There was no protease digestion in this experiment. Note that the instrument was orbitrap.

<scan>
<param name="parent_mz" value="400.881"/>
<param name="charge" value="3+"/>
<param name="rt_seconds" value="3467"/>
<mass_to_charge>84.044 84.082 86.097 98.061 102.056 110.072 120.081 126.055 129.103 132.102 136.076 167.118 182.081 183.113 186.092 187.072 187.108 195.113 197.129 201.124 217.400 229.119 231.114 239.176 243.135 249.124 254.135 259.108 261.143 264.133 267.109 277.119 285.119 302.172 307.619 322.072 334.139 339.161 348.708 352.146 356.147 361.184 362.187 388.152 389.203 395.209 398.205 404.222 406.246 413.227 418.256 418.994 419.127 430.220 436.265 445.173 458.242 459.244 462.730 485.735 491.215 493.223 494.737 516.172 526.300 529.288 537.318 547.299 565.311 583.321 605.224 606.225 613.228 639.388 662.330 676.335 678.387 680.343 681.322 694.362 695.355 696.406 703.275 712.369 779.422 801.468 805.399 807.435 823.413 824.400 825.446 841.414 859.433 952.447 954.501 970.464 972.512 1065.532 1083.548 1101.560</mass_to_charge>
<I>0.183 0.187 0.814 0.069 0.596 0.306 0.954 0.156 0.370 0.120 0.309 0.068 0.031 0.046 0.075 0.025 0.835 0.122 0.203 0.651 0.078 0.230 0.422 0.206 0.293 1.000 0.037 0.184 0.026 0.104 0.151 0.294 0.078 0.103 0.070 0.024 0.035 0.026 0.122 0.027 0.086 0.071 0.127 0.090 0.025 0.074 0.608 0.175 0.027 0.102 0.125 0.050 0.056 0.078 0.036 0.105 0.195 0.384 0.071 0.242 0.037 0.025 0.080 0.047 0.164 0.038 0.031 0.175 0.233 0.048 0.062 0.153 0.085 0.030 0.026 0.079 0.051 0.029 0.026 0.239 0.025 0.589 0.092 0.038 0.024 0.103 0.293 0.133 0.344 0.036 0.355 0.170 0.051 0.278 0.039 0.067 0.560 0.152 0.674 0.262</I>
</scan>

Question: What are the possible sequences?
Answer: VEFEGLKHEI
Conf.: high, 99%

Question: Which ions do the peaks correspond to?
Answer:
imm(E-H2O)	84.04
imm(K-NH3)	84.08
imm(L/I)	86.10
imm(E)	102.06
imm(H)	110.07
imm(F)	120.08
y1	132.10
int EG	187.07
a2	201.12
b2	229.12
y2-H2O	243.14
int EF-CO	249.12
int EF-H2O	259.11
y2	261.14
int HE	267.11
int EF	277.12
int FEG	334.14
y6++	348.71
precursor-NH3+++	395.21
y3	398.21
y7-H2O++	404.22
y7++	413.23
int GLKH	436.27
y4	526.30
y5	639.39
y6	696.41
y7-H2O	807.44
y7	825.45
y8-H2O	954.50
y8	972.51
y9-H2O	1083.55
y9	1101.56